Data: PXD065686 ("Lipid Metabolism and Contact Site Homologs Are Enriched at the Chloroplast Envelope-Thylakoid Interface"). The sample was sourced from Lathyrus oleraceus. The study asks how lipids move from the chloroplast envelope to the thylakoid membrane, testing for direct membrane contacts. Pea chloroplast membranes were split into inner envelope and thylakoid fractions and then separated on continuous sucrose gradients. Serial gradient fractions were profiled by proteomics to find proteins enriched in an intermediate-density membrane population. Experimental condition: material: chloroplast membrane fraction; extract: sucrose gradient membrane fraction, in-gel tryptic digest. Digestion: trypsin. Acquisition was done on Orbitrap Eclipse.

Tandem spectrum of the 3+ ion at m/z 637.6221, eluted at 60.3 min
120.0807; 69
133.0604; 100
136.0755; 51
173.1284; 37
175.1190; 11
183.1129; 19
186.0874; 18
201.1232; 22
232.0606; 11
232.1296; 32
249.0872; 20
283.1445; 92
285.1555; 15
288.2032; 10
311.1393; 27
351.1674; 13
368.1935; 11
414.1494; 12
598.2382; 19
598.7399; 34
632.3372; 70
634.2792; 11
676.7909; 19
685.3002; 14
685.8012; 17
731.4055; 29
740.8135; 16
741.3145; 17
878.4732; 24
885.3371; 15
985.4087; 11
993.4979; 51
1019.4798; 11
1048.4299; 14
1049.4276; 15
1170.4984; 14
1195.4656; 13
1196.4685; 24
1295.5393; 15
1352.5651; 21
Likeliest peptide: FYCSPHQGAGM[Oxidation]VGQVTVN
Certainty: strong, 90%
Modified residues: oxidation on M11
Calculated mass: 1909.8451 Da
Precursor mass error: -0.3 ppm
Backbone bonds with an ion: 7 of 17
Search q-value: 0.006
Neutral mass: 1909.844 Da
Order not shown by the fragments: F1-Y2, S4-P5, H6-G10, V12-T16
Peak identities: 120.0807 imm F | 133.0604 y1 | 136.0755 imm Y | 173.1284 int(VT-CO) | 183.1129 int(VT-H2O) | 186.0874 int(QG) | 201.1232 int(VT) | 232.1296 y2 | 283.1445 a2 | 285.1555 int(VGQ) | 311.1393 b2 | 414.1494 b3 | 598.2382 b5 | 1048.4299 b10 | 1049.4276 b10 isotope | 1195.4656 b11